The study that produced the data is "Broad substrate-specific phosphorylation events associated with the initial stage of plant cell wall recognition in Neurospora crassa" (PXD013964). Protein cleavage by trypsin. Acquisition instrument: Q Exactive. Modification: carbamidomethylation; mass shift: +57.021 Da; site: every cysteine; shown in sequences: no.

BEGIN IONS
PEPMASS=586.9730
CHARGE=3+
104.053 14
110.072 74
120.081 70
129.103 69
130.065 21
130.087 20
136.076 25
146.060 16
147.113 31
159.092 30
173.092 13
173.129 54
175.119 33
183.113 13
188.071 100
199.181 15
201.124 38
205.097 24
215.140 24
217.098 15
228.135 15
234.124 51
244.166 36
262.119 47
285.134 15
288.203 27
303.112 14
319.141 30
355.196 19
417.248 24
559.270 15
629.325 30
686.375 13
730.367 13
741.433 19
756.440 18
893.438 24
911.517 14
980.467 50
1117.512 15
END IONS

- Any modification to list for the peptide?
  None.

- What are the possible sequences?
  ISIINTHSYTPDELR
Chance of being right: 0.99

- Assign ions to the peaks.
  [(110.072, "immonium H"), (173.129, "a2"), (980.467, "y8"), (201.124, "b2"), (175.119, "y1"), (629.325, "y5"), (288.203, "y2"), (136.076, "immonium Y"), (417.248, "y3"), (893.438, "y7"), (559.270, "y9++"), (1117.512, "y9"), (183.113, "b2-H2O"), (730.367, "y6")]

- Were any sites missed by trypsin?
  Missed sites: 0.

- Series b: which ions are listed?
  b2.

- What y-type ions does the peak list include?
  y1, y2, y3, y5, y6, y7, y8 and y9.